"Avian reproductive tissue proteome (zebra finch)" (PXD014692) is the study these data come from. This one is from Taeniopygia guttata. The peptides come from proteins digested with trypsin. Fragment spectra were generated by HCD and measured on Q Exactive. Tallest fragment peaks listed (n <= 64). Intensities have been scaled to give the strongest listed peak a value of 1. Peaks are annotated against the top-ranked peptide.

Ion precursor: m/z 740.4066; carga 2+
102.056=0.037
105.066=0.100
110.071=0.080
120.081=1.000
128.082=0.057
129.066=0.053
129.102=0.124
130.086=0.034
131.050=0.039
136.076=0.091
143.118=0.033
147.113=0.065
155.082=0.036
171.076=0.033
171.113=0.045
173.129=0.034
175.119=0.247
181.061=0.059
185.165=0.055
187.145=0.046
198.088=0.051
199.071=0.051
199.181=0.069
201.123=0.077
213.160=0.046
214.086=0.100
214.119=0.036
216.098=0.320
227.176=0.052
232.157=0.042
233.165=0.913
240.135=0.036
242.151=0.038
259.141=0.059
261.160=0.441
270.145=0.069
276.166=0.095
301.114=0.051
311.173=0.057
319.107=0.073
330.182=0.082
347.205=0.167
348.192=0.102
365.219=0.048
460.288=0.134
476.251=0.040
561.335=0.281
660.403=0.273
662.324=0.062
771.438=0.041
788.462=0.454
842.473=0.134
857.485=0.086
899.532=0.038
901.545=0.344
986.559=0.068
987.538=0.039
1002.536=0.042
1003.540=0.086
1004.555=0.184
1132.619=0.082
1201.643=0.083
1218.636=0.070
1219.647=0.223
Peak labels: y1 +R (175.119) | y2 +T (276.166) | y3 +A (347.205) | y4 +L (460.288) | y5 +T (561.335) | y6 +V (660.403) | y7 +Q (788.462) | y8 +L (901.545) | y9 +C (1004.555) | y10 +Q (1132.619) | y11 +S (1219.647) | b2 +FL (261.160) | b3 +S (348.192) | b4 +Q (476.251) | y2-17 (259.141) | y7-17 (771.438) | y9-17 (987.538) | y11-18 (1201.643) | b3-18 (330.182) | a2 (233.165) | internal-LS-28 (173.129) | internal-SQ-18 (198.088) | internal-LS (201.123) | internal-SQ (216.098) | internal-LQ (242.151) | internal-SQC (319.107) | Imm-F (120.081)
Likeliest peptide: FLSQCLQVTLATR
Match probability: 99%
Elemental formula: C65H110N18O19S
Precursor mass error: +4.8 ppm
Protein's organism: Taeniopygia guttata
Precursor neutral mass: 1478.799 Da
Order not fixed by the main ion series: F1-L2